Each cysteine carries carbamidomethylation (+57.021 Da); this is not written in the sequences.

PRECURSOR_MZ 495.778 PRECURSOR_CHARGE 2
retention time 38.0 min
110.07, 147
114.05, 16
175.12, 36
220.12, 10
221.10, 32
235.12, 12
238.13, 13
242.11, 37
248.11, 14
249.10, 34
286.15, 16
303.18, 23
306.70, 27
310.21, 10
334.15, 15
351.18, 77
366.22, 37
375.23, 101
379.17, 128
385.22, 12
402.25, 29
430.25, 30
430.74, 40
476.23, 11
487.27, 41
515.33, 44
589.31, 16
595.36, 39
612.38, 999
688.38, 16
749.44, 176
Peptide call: [Acetyl]-AQHPLVQR - 99%
PTMs: acetylation on the N-terminus | Formula: C43H71N15O12 | Monoisotopic mass: 989.5407 Da | Bond coverage: 7 of 7 | From protein: Long chain fatty acid elongase 1 (elo-1, G5EEE5) | Residues: 2-9 | Taxon: Caenorhabditis elegans | Order not fixed by the main ion series: none
Assigned peaks:
110.07, 147 = immonium H
114.05, 16 = b1
175.12, 36 = y1
220.12, 10 = none
221.10, 32 = none
235.12, 12 = HP internal
238.13, 13 = none
242.11, 37 = b2
248.11, 14 = none
249.10, 34 = none
286.15, 16 = y2-NH3
303.18, 23 = y2
306.70, 27 = y5++
310.21, 10 = PLV internal
334.15, 15 = none
351.18, 77 = a3
366.22, 37 = none
375.23, 101 = y6++
379.17, 128 = b3
385.22, 12 = y3-NH3
402.25, 29 = y3
430.25, 30 = none
430.74, 40 = y7-NH3++
476.23, 11 = b4
487.27, 41 = p-NH3++
515.33, 44 = y4
589.31, 16 = b5
595.36, 39 = y5-NH3
612.38, 999 = y5
688.38, 16 = b6
749.44, 176 = y6

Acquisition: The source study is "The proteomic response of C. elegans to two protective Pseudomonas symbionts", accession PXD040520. Sample origin: Caenorhabditis elegans. The sample: material: whole body; genotype: wild type; treatment: Escherichia coli OP50 (control); time: 12 h post L4 (young adult); medium: peptone-free medium plates. The peptides result from digestion with trypsin. Setup: Orbitrap Fusion Lumos, HCD.